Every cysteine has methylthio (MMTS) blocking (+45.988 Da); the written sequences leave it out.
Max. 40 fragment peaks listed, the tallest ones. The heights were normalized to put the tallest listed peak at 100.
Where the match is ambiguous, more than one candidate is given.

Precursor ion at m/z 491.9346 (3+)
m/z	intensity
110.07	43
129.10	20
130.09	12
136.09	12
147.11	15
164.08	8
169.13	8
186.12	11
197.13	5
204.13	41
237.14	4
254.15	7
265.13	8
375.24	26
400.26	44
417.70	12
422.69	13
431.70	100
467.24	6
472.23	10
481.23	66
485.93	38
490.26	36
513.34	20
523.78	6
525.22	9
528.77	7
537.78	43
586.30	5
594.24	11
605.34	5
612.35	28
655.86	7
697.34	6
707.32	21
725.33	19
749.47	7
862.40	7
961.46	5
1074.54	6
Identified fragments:
204.13	y2
400.26	y4
513.34	y5
749.47	y7
375.24	y7++
605.34	y11++
655.86	y12++
164.08	b1
265.13	b2
525.22	b4
725.33	b6
431.70	b7++
961.46	b8
481.23	b8++
1074.54	b9
537.78	b9++
586.30	b10++
130.09	y1-NH3
186.12	y2-H2O
594.24	b5-H2O
707.32	b6-H2O
422.69	b7-H2O++
472.23	b8-H2O++
528.77	b9-H2O++
136.09	a1
237.14	a2
697.34	a6
485.93	p-H2O+++
197.13	PV internal
254.15	PVG internal
110.07	H immonium
Likeliest peptide: [Delta:H(2)C(2)]-HTMESLHVIPVGK
Confidence: 0.75
Observed mass: 1472.782 Da

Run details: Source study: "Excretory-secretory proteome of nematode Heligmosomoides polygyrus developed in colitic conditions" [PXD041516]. The analysed material came from Heligmosomoides polygyrus bakeri. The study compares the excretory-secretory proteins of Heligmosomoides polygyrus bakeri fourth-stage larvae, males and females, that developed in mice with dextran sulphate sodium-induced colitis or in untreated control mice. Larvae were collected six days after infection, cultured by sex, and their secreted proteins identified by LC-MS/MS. Digestion was done with trypsin. Recorded on LTQ Orbitrap Elite.